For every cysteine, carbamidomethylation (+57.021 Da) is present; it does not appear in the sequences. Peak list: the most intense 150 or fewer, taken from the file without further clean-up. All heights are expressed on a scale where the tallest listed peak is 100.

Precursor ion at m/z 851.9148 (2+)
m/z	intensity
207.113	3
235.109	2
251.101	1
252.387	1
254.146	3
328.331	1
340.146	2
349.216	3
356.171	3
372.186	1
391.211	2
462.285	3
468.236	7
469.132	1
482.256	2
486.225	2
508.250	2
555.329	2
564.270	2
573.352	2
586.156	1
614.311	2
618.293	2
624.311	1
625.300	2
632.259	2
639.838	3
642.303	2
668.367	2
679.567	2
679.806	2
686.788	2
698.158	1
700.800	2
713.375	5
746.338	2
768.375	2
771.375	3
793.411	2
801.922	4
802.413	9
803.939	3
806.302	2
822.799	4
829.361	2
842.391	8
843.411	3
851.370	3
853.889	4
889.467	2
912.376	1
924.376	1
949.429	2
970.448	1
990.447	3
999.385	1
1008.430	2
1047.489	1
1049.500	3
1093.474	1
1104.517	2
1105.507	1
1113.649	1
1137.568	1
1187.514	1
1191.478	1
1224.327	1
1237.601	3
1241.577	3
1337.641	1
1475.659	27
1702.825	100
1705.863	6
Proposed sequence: VKPHHNPFYDTGYK (90%)
PTMs: none
Molecular formula: C80H111N21O21
Calculated monoisotopic mass: 1701.8263 Da
Mass error: -6.6 ppm
Intensity explained: 55%
Cleavages seen: 6 of 13
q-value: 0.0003
Protein's organism: Mus musculus
Observed mass: 1701.815 Da
Annotated peaks: 462.285 [b4], 468.236 [y4], 618.293 [b10++], 713.375 [b6], 746.338 [y6], 793.411 [b7-NH3], 843.411 [p-NH3++], 990.447 [y8], 1104.517 [y9], 1241.577 [y10], 1475.659 [y12], 1702.825 [p]

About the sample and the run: Source species: Mus musculus. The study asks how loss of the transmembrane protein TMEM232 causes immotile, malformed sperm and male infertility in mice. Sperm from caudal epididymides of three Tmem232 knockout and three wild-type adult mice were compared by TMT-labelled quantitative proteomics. Conditions of this sample: material: sperm from caudal epididymis; time: 8 weeks old; multiplexed genotypes: Tmem232 knockout and wild type. Peptides were produced with trypsin as the protease. The mass spectrometer used for acquisition was timsTOF Pro. Processing: isotope clusters collapsed and converted to charge 1; other peaks left as measured.